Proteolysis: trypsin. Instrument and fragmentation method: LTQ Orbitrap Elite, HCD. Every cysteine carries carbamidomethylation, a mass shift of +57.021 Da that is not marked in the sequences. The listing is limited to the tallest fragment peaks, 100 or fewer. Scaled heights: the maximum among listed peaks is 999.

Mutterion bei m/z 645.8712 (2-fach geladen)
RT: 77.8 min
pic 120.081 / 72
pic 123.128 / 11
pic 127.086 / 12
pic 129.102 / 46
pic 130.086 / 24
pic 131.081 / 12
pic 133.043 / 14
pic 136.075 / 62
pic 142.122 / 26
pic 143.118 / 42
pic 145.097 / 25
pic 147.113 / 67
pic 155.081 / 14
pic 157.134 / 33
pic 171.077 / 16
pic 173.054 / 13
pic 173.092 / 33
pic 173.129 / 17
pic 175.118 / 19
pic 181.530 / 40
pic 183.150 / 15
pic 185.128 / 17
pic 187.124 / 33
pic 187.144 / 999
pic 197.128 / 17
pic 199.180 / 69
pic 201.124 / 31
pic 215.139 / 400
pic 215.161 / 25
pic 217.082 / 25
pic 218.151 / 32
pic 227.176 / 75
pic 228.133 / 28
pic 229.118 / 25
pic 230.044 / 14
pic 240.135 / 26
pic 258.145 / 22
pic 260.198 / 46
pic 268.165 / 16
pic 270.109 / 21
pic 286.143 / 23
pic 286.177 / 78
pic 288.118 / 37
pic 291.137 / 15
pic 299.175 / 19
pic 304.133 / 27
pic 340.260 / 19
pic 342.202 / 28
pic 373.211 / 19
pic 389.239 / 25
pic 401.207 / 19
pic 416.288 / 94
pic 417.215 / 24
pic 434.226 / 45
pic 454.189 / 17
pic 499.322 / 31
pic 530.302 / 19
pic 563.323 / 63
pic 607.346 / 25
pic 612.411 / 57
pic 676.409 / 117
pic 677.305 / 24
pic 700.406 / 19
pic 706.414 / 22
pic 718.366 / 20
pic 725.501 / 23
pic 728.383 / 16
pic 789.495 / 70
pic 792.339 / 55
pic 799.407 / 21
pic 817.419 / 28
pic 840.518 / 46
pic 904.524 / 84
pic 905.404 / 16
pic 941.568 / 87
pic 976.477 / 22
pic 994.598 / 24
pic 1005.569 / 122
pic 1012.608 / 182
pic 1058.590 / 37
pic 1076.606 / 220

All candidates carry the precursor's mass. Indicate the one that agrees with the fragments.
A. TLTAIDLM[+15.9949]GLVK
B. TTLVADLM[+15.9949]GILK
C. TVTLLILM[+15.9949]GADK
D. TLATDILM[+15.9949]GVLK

Chosen: D (TLATDILM[+15.9949]GVLK). b and y ions matched: 7 for A, 2 for B, 2 for C and 11 for D.

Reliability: very high
Matched peaks: 187.144 = a2, 215.139 = b2, 1076.606 = y10, 1012.608 = y10-64, 1005.569 = y9, 676.409 = y6, 416.288 = y4, 941.568 = y9-64, 904.524 = y8, 286.177 = b3, 227.176 = IL internal, 789.495 = y7, 199.180 = IL-28 internal, 147.113 = y1, 563.323 = y5, 612.411 = y6-64, 260.198 = y2, 129.102 = y1-18, 840.518 = y8-64, 288.118 = ATD internal, 1058.590 = y10-18, 157.134 = LA-28 internal, 173.092 = AT internal, 201.124 = DI-28 internal, 499.322 = y5-64, 342.202 = DIL internal, 304.133 = M[+15.9949]GV internal, 145.097 = AT-28 internal, 229.118 = DI internal, 217.082 = TD internal, 130.086 = y1-17, 417.215 = LM[+15.9949]GV internal, 270.109 = ATD-18 internal, 401.207 = LATD internal, 185.128 = LA internal, 197.128 = b2-18, 268.165 = b3-18, 155.081 = AT-18 internal